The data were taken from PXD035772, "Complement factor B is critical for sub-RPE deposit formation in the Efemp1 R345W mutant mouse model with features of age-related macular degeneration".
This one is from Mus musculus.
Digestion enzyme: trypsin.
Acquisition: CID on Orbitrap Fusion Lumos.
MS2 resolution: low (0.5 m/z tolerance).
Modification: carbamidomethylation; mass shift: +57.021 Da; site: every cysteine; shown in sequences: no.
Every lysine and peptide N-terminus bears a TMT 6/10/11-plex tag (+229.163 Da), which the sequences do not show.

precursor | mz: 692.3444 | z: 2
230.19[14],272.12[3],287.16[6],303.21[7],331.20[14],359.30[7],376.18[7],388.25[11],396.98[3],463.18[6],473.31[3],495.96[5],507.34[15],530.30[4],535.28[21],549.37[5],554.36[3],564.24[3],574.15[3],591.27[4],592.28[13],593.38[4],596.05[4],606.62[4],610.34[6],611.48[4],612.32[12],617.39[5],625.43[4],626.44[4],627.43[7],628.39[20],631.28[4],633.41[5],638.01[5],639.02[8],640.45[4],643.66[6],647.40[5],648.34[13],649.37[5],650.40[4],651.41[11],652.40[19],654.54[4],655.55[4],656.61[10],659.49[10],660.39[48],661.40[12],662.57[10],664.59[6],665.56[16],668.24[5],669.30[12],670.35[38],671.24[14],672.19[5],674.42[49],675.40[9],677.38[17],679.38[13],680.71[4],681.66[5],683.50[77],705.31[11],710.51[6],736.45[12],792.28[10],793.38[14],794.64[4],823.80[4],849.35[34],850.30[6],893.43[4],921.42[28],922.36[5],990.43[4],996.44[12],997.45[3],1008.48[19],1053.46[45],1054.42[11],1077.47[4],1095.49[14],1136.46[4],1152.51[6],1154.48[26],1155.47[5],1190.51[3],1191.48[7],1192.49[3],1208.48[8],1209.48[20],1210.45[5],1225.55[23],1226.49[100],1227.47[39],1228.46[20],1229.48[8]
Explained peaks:
y4	376.18
y5	463.18
y6	591.27
y7	648.34
y8	705.31
y9	792.28
y10	849.35
y11	996.44
y12	1053.46
b1	331.20
b2	388.25
b3	535.28
b4	592.28
b5	679.38
b6	736.45
b7	793.38
b8	921.42
b9	1008.48
b10	1095.49
b11	1152.51
b12	1209.48
y3-NH3	272.12
y7-NH3	631.28
b9-H2O	990.43
b10-H2O	1077.47
b12-H2O	1191.48
a1	303.21
a3	507.34
a4	564.24
a5	651.41
a8	893.43
prec-H2O 2+	683.50
b4 iso1	593.38
y7 iso1	649.37
y10 iso1	850.30
b8 iso1	922.36
y11 iso1	997.45
y12 iso1	1054.42
b12 iso1	1210.45
Best candidate: TGFGSGGQSSGGR - very high, 99%
Elemental formula: C53[13C]4H91N18[15N]O21 | Precursor error: +0.1 ppm | Share of listed intensity explained: 42% | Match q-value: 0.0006 | From protein: Keratin, type II cytoskeletal 2 epidermal (Krt2, Q3TTY5) | Taxon: Mus musculus | Precursor neutral mass: 1382.674 Da | Residues whose order the peaks leave open: none